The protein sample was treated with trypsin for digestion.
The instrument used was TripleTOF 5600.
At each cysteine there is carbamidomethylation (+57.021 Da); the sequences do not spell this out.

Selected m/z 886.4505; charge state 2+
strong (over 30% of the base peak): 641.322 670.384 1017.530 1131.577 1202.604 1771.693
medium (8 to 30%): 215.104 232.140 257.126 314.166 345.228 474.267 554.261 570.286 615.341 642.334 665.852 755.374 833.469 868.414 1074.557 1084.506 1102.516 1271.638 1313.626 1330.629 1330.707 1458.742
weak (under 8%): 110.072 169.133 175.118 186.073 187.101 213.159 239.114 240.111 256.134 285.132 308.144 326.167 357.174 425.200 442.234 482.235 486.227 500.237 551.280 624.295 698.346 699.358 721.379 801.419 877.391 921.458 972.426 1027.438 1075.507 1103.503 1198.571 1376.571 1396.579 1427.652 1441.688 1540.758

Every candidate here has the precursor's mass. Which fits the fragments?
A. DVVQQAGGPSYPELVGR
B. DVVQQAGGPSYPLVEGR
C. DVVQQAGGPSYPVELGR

Option C, DVVQQAGGPSYPVELGR. Series b and y, matched ions: 19 for A, 18 for B and 21 for C.

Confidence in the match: 0.99
Explained peaks: 175.118 is y1, 232.140 is y2, 345.228 is y3, 474.267 is y4, 670.384 is y6, 1017.530 is y9, 1074.557 is y10, 1131.577 is y11, 1202.604 is y12, 665.852 is y13²⁺, 1458.742 is y14, 215.104 is b2, 314.166 is b3, 442.234 is b4, 570.286 is b5, 641.322 is b6, 698.346 is b7, 755.374 is b8, 1102.516 is b11, 1427.652 is b14, 1540.758 is b15, 1313.626 is y13-NH3, 1441.688 is y14-NH3, 425.200 is b4-NH3, 624.295 is b6-NH3, 921.458 is b10-H2O, 1084.506 is b11-H2O, 257.126 is int. QQ, 326.167 is int. PVE